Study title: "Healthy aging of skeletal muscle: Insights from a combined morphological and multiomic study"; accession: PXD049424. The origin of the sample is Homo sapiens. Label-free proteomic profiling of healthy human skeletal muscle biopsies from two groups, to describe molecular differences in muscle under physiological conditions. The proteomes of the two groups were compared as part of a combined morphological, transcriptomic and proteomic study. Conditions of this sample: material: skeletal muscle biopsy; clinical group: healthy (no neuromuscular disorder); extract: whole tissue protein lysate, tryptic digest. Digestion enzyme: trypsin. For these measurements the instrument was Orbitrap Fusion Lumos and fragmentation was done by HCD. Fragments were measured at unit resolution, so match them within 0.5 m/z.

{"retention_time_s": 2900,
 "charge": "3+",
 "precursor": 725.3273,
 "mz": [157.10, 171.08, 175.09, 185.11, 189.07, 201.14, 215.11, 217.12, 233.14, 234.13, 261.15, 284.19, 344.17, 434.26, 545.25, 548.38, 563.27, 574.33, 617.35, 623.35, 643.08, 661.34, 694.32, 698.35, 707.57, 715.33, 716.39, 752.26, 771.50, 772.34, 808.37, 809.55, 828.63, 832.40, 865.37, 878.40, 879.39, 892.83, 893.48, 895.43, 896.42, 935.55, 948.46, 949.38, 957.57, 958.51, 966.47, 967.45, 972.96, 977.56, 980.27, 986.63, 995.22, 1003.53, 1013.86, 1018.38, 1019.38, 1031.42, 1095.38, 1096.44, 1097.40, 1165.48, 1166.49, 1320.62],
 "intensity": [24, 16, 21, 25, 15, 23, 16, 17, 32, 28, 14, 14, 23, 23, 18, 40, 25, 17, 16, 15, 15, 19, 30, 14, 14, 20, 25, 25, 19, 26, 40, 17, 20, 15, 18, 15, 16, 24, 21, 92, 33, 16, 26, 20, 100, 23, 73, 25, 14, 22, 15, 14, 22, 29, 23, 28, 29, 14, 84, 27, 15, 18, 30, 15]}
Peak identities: y2 +SK 234.13, y4 +TV 434.26, y5 +E 563.27, y6 +M 694.32, y7 +N 808.37, y8 +S 895.43, y9 +A 966.47, b5 623.35, b6 +E 752.26, b7 +I 865.37, b8 +D 980.27, b9 +D 1095.38, b9++ 548.38, y5-H2O 545.25, y8-NH3 878.40, y9-H2O 948.46, a2 189.07, b2 or y2-NH3 217.12, y7 iso1 809.55, y8 iso1 896.42, y9 iso1 967.45, b9 iso1 1096.44
Sequences that fit:
1. SEMKM[Oxidation]EIDDLASNMETVSK 0.55
2. SEM[Oxidation]KMEIDDLASNMETVSK 0.40
From protein: Myosin-1 (MYH1, P12882); Protein positions: 1226-1244